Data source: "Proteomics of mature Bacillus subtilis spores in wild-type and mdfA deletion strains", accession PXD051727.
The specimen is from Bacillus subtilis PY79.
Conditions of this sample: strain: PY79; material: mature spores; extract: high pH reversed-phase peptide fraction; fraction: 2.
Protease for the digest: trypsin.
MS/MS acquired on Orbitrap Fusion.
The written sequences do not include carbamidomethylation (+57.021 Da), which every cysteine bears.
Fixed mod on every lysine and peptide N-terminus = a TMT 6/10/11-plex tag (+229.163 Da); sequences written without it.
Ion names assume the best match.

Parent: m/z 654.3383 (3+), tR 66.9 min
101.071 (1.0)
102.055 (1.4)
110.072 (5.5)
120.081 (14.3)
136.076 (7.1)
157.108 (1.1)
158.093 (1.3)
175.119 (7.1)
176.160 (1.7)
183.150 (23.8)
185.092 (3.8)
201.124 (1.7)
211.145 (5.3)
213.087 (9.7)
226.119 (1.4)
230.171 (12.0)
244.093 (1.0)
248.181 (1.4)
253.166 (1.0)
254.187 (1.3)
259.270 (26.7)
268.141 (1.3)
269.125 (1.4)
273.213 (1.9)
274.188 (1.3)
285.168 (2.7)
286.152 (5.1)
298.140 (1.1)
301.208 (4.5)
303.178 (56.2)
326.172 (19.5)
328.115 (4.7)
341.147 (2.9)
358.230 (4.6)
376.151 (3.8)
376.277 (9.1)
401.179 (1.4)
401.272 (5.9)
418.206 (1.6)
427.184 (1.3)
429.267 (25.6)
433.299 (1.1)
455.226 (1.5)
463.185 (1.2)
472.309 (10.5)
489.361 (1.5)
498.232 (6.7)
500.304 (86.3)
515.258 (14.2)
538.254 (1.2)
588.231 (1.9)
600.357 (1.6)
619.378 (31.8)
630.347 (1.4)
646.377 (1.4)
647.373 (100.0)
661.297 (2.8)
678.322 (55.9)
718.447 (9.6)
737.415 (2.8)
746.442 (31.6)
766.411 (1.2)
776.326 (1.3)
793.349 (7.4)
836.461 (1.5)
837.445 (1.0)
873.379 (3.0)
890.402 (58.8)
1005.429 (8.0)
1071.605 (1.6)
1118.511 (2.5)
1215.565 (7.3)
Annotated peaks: y1 +R (175.119) | y2 +Q (303.178) | y3 +D (418.206) | y4 +P (515.258) | y5 +Y (678.322) | y6 +D (793.349) | y7 +P (890.402) | y8 +D (1005.429) | y9 +I (1118.511) | y10 +P (1215.565) | b1 +A (301.208) | b2 +G (358.230) | b3 +A (429.267) | b4 +A (500.304) | b5 +F (647.373) | b6 +V (746.442) | b9 +PID (1071.605) | y1-H2O (157.108) | y1-NH3 (158.093) | y2-H2O (285.168) | y2-NH3 (286.152) | y3-NH3 (401.179) | y4-NH3 (498.232) | y5-NH3 (661.297) | y6-NH3 (776.326) | y7-NH3 (873.379) | a1 (273.213) | a3 (401.272) | a4 (472.309) | a5 (619.378) | a6 (718.447) | int. PI-CO (183.150) | int. DP-CO (185.092) | int. PI (211.145) | int. DP (213.087) | int. DQ (244.093) | int. PID (326.172) | int. DPD (328.115) | int. PDQ (341.147) | int. PDY (376.151) | int. PIDPD (538.254) | int. PDYPD (588.231) | Q immonium (101.071) | F immonium (120.081) | Y immonium (136.076) | whole tag (230.171)
Suggested sequence: AGAAFVPIDPDYPDQR
Match probability: 99%
Mods: only the fixed ones
Elemental formula: C86[13C]4H134N21[15N]O27
Calculated monoisotopic mass: 1959.9893 Da
Precursor mass error: +1.9 ppm
Backbone bonds with an ion: 15 of 15
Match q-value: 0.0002